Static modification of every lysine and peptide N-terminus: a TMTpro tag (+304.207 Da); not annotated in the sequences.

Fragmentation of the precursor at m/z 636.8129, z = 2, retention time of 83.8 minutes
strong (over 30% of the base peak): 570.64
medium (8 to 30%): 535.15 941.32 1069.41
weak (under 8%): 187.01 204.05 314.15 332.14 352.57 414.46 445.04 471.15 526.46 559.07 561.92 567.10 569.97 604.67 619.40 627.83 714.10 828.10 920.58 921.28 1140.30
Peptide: DM(ox)FNLQAN
Confidence: 99%
Modified residues: oxidation on M2
Formula: C48[13C]7H86N12[15N]2O18S
Calculated monoisotopic mass: 1271.6141 Da
Bonds covered: 5 of 7
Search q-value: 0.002
Measured neutral mass: 1271.611 Da
Ions assigned:
1069.41	b6
941.32	b5
204.05	y2
627.83	precursor-H2O++
332.14	y3
828.10	b4
567.10	b2
1140.30	b7

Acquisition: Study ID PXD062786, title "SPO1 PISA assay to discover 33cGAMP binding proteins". organism=Bacillus phage SPO1. Recorded for this sample: material: phage-infected cell lysate; extract: soluble protein after heat treatment (PISA); multiplexed conditions: buffer control, 3′3′-cGAMP 200 µM, 3′3′-cGG 200 µM; heat gradient 48–58 °C. Proteins were subjected to digestion with trypsin. Measured on Orbitrap Eclipse (CID). Fragment masses are of low resolution, good to about 0.5 m/z.